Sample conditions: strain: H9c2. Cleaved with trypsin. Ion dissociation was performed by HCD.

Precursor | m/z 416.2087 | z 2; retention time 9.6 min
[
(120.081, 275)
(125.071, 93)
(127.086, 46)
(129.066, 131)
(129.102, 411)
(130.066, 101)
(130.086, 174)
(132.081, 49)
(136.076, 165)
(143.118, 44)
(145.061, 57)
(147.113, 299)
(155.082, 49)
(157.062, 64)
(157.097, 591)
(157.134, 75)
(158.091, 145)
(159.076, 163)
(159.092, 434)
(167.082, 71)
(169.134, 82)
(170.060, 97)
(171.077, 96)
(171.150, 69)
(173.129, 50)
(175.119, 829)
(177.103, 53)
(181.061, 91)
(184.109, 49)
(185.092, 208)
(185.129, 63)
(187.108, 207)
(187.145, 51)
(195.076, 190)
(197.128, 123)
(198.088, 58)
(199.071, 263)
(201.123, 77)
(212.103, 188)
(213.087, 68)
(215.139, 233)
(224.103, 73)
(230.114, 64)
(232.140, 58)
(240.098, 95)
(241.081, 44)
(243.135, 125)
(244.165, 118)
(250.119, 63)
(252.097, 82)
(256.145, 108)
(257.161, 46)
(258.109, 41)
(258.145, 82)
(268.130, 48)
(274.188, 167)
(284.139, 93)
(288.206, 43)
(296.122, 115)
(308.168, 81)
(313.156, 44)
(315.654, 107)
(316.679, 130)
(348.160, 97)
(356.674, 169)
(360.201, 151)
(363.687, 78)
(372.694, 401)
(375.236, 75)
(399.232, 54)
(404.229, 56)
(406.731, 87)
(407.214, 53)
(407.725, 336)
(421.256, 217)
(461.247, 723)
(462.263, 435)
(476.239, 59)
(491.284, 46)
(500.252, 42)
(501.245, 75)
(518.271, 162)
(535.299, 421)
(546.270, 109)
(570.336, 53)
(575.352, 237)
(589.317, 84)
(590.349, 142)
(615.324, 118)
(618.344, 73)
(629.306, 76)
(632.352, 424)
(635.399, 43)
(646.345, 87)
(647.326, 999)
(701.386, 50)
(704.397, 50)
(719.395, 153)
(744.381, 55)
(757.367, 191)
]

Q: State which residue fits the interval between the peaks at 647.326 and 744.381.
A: For a gap of 97.055, the match is proline (P), with residue mass 97.053.

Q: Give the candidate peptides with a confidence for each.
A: SPWTQGR (0.99)

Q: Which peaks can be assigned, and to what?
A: 157.097 (a2); 158.091 (y1-NH3); 159.092 (Imm-W); 167.082 (b2-H2O); 175.119 (y1); 185.092 (b2); 232.140 (y2); 315.654 (y5-NH3++); 360.201 (y3); 363.687 (y6-H2O++); 372.694 (y6++); 461.247 (y4); 647.326 (y5); 744.381 (y6)

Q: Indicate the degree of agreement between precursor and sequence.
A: Error in ppm: -0.8 (calculated m/z 416.2090).

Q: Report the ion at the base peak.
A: The identity of the m/z 647.326 peak is y5: the last 5 residues (WTQGR), charge 1+.